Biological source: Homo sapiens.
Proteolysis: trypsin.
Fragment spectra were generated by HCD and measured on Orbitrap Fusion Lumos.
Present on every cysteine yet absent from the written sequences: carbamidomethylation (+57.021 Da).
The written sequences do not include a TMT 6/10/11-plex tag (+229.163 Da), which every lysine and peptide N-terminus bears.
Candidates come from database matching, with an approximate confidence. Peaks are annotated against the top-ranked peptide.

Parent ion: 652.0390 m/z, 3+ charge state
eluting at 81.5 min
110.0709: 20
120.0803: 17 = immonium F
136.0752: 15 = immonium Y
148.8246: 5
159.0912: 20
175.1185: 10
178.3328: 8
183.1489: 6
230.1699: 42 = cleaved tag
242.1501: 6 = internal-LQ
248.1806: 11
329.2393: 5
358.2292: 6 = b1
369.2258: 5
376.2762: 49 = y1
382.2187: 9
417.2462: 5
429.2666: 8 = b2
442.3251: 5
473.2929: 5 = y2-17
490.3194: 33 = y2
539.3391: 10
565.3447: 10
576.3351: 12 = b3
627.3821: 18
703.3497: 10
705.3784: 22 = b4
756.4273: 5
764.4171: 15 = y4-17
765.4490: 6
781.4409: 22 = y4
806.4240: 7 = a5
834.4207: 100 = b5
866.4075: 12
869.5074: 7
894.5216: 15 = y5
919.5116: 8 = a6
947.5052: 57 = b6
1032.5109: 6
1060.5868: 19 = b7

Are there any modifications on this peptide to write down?
Modifications to report: none.

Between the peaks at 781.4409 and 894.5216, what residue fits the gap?
For a gap of 113.0807, the match is leucine or isoleucine (L/I), with residue mass 113.0841.

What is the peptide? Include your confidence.
QAFEEIILQYNK
Confidence: 0.99